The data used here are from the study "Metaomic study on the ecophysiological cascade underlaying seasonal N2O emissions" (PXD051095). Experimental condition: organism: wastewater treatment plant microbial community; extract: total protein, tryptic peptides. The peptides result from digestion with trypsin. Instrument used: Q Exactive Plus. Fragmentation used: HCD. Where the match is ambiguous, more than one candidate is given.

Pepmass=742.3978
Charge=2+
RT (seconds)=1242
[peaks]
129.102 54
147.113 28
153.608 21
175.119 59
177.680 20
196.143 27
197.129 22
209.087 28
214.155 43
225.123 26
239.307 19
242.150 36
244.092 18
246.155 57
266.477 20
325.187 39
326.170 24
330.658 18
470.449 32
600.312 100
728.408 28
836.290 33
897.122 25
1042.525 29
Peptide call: QLTVNEAKPQEAR
Confidence: 99%
Next best: none found
PTMs: none
Monoisotopic mass: 1482.7791 Da
Precursor mass error: +1.3 ppm
Bond coverage: 6 of 12
Source protein: RNA-binding protein (rbpA, B3U4S4)
Location: 73-85
Neutral mass: 1482.781 Da
Residues whose order the peaks leave open: Q1-L2, T3-V4, N5-A7, P9-E11
Fragment annotation: 175.119 = y1 | 246.155 = y2 | 600.312 = y5 | 728.408 = y6 | 1042.525 = y9 | 242.150 = b2 | 225.123 = b2-NH3 | 325.187 = b3-H2O | 326.170 = b3-NH3 | 214.155 = a2 | 244.092 = int(NE)